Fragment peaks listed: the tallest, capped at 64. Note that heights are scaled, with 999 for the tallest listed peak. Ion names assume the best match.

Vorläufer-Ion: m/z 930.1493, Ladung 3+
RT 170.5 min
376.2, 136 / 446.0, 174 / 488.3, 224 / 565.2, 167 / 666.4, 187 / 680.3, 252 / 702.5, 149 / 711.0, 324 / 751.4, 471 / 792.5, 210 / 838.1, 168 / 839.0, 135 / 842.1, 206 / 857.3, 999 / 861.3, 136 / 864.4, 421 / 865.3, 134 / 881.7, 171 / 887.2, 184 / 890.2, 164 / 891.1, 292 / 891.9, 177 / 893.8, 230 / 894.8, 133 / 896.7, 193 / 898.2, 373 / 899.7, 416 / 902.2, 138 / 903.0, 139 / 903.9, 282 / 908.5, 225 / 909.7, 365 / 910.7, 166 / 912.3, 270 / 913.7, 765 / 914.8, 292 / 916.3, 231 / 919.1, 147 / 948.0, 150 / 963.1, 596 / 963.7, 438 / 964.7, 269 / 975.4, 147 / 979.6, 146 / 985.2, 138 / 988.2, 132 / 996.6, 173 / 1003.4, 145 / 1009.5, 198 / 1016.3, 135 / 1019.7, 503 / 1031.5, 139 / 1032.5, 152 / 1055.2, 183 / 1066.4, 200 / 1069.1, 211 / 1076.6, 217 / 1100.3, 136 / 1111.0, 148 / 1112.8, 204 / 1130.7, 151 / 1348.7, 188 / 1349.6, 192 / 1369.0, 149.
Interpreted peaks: y5 at 565.2; y6 at 680.3; y7 at 751.4; y7++ at 376.2; y8 at 864.4; y10 at 1076.6; b6 at 975.4; b6++ at 488.3; b9 at 1349.6; b10++ at 711.0; b11++ at 792.5; b12++ at 857.3; b13++ at 913.7; b14++ at 963.1; b15++ at 1019.7; b16++ at 1055.2; b17++ at 1112.8; y8 isotope at 865.3
Interpretation: (tmt)-YGLFQHIC(cam)TAYELVLADGSFVR, probability 99%
Modifications: a TMT 6/10/11-plex tag on the N-terminus and carbamidomethylation on C8; Calculated monoisotopic mass: 2787.4257 Da; Mass error: +0.1 ppm; Matched intensity: 40%; Protein match: Delta(24)-sterol reductase (DHCR24, Q15392); Measured neutral mass: 2787.426 Da; Order not fixed by the main ion series: Y1-H6, I7-T9, G18-R22

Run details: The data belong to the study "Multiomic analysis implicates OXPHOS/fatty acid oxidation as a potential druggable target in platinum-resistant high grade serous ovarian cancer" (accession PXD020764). Species sampled: Homo sapiens. Experimental condition: material: cells; health: high grade serous ovarian cancer; extract: acetyl-lysine peptide enrichment (acetylome); multiplexed conditions: cell line pairs (platinum-sensitive and resistant), carboplatin 8 h, 24 h or vehicle, plus bridge channel. Peptides were produced with trypsin as the protease. Spectra were acquired by CID fragmentation; the instrument was Orbitrap Fusion. The fragment scans are low resolution (about ±0.5 m/z).